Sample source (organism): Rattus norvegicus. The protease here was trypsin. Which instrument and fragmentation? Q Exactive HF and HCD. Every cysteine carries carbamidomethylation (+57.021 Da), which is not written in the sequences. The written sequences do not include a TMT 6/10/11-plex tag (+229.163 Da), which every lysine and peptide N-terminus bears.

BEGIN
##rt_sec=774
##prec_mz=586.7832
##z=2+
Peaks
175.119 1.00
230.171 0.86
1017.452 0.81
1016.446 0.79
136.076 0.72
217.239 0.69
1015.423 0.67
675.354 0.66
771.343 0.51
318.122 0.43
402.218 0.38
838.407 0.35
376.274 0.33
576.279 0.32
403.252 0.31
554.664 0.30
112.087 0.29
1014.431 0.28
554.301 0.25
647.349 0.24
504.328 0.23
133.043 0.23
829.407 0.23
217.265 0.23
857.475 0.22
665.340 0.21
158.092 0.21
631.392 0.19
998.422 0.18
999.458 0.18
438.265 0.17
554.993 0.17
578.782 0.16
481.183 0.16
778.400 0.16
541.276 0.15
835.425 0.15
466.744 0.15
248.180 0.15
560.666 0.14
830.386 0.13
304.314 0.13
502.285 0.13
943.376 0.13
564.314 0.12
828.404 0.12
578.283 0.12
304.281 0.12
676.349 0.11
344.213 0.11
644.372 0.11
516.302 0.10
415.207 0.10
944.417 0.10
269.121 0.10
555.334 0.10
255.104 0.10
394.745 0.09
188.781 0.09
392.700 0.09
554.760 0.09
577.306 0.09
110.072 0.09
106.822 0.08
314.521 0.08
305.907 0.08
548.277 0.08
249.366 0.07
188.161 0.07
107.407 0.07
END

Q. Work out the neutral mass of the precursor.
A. The expression (m/z − 1.00728) × 2 evaluates to 1171.552 Da.

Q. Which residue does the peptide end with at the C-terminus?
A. R, arginine.

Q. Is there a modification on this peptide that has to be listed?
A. Negative.

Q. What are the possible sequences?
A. GDSSVYCR
P(correct): 0.95
Could also be: none found

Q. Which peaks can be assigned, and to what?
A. imm R-NH3 = 112.087, imm C(cam) = 133.043, imm Y = 136.076, y1-NH3 = 158.092, y1 = 175.119, tag ion = 230.171, y2-NH3 = 318.122, b2 = 402.218, y3-NH3 = 481.183, b4 = 576.279, b5 = 675.354, y6 = 771.343, b6 = 838.407

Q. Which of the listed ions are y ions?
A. y1 and y6.